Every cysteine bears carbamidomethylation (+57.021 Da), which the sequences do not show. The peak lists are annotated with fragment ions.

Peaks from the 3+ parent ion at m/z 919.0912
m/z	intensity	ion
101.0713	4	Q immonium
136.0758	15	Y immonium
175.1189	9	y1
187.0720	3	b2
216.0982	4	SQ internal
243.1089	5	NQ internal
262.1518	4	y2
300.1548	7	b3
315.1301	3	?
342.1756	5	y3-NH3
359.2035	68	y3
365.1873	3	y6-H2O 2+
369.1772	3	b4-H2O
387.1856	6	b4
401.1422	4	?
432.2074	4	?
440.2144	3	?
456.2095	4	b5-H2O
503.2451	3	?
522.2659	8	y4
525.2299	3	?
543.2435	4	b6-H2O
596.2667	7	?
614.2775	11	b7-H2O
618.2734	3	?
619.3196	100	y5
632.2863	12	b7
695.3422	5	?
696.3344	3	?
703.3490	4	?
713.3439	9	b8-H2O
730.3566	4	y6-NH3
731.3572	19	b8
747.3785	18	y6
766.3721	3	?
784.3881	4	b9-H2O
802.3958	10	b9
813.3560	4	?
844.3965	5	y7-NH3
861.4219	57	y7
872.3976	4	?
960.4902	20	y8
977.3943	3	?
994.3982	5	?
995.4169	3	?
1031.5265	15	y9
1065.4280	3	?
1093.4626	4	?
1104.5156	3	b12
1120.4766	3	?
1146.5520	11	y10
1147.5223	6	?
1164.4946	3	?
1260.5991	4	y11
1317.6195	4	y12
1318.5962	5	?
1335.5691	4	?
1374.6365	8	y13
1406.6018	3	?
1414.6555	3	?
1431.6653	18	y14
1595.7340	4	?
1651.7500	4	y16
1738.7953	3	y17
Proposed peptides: {"ADLSSSAVASQSGYGGGNDAVNQPYPSR": "99%"}
Modified residues: none; Calculated mass: 2754.2481 Da; Precursor error: +1.3 ppm; Matched intensity: 83%; Order taken from the database: A1-D2, S5-A7, S10-Q11, G13-Y14

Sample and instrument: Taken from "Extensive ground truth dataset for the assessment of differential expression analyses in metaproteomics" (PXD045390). Cleavage enzyme: trypsin. Instrument = Orbitrap Exploris 480; fragmentation = HCD.